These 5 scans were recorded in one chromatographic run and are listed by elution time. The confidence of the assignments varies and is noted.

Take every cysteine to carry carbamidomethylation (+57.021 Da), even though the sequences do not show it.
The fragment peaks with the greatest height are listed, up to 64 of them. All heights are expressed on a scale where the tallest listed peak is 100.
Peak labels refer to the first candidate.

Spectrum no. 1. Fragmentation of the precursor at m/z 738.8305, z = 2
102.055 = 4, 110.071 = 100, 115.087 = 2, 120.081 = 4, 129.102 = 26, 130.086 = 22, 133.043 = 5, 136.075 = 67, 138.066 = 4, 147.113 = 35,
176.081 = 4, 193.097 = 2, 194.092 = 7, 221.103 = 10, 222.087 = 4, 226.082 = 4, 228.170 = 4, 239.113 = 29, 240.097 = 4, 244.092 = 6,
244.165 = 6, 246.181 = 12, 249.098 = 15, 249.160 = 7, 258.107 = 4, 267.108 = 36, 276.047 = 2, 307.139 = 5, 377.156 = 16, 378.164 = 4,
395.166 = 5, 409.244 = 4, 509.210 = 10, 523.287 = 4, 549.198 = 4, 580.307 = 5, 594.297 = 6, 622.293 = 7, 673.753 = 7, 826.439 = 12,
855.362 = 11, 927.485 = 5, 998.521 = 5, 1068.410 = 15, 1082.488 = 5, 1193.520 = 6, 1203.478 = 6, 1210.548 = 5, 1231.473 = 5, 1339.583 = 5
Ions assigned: y1 +K 147.113, y2 +V 246.181, y3 +Y 409.244, y5 +GG 523.287, y6 +G 580.307, y8 +DC 855.362, y10 +NI 1082.488, y11 +Q 1210.548, y12 +E 1339.583, b2 +HE 267.108, b3 +Q 395.166, b4 +N 509.210, b5 +I 622.293, b10 1068.410, b11 +Y 1231.473, y1-18 129.102, y1-17 130.086, y2-18 228.170, y11-17 1193.520, b2-18 249.098, b3-18 377.156, a2 239.113, a5 594.297, a11 1203.478, internal EQ-18 240.097, internal EQ 258.107, imm. E 102.055, imm. H 110.071, imm. C(cam) 133.043, imm. Y 136.075
Proposed sequence: HEQNIDCGGGYVK, probability 99%

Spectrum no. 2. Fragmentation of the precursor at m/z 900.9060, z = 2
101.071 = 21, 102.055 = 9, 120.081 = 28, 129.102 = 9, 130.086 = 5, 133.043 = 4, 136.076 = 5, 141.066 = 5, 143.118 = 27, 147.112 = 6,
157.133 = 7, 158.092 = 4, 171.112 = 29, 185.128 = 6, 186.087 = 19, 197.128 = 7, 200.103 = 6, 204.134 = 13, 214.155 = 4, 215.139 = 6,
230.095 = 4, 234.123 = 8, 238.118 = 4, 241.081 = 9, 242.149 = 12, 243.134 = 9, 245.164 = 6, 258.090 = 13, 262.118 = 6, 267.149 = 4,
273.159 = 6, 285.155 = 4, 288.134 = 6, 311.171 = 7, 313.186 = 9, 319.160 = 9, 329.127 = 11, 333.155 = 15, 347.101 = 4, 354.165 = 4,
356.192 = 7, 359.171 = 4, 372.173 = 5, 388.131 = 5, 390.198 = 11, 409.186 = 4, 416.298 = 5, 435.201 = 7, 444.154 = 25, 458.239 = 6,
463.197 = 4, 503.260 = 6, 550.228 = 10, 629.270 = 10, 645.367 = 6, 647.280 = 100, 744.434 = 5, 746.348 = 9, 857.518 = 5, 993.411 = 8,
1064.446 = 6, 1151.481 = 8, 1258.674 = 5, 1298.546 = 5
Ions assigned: y1 +K 147.112, y2 +G 204.134, y3 +D 319.160, y4 +A 390.198, y5 +C 550.228, y6 +P 647.280, y7 +V 746.348, y9 +SC 993.411, y10 +A 1064.446, y11 +S 1151.481, y12 +F 1298.546, b2 +AV 171.112, b3 +A 242.149, b4 +N 356.192, b5 +F 503.260, y1-18 129.102, y1-17 130.086, y6-18 629.270, a2 143.118, a3 214.155, internal AN-28 158.092, internal AN 186.087, internal VP 197.128, internal PC-28 230.095, internal NF-28 234.123, internal PC 258.090, internal NF 262.118, internal VAN 285.155, internal PCA 329.127, internal ANF 333.155, internal CAD 347.101, internal NFF 409.186, internal PCAD 444.154, imm. F 120.081, imm. C(cam) 133.043
Proposed sequence: AVANFFSASCVPCADGK, probability 99%

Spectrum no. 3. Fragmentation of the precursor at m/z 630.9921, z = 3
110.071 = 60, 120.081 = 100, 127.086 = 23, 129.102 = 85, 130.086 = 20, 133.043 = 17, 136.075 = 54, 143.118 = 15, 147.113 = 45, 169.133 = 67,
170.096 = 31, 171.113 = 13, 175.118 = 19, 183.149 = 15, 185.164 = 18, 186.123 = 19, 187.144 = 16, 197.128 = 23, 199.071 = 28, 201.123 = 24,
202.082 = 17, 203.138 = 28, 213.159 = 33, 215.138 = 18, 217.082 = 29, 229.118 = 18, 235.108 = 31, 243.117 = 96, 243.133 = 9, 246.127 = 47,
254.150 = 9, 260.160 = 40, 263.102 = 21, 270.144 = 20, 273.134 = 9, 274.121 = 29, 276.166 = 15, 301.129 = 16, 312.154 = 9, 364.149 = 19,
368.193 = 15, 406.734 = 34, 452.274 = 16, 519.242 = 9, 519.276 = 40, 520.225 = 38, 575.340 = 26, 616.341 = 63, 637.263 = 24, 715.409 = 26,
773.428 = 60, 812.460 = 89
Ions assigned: y1 +K 147.113, y6 616.341, y7 +V 715.409, y8 +P 812.460, y8(2+) 406.734, b2 +CL 274.121, b5 +SEF 637.263, y1-18 129.102, y1-17 130.086, a1 133.043, a2 246.127, internal PVG 254.150, internal SEF 364.149, internal PVGN 368.193, imm. F 120.081
Proposed sequence: CLSEFLDTLPVGNQGLK, probability 90%

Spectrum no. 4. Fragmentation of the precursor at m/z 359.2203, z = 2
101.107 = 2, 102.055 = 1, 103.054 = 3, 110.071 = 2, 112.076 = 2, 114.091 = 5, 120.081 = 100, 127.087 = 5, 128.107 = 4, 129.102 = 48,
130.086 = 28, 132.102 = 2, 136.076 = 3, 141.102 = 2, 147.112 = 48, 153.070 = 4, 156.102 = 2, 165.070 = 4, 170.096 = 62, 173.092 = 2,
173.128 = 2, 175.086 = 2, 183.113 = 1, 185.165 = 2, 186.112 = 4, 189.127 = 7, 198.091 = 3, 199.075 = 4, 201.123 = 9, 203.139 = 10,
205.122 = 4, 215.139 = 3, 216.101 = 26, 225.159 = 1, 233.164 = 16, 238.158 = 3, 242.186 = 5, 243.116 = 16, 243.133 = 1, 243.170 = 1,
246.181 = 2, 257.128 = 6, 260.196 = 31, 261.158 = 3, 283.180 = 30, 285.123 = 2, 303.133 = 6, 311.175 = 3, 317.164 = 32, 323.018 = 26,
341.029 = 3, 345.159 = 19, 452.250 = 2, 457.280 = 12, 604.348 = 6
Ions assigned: none made
Proposed sequence: none found

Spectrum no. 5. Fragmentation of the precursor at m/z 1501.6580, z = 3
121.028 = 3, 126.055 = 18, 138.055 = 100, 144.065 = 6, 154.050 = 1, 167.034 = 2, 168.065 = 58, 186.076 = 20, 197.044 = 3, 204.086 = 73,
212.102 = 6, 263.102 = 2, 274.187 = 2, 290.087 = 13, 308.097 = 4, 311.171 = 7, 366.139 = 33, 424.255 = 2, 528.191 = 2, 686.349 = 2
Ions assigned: none made
Proposed sequence: no peptide assigned

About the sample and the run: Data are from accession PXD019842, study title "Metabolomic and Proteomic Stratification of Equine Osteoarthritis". The sample was taken from Equus caballus. Experimental condition: material: synovial fluid; extract: ProteoMiner depleted. Proteins were cut into peptides with trypsin. Spectra were acquired on Q Exactive.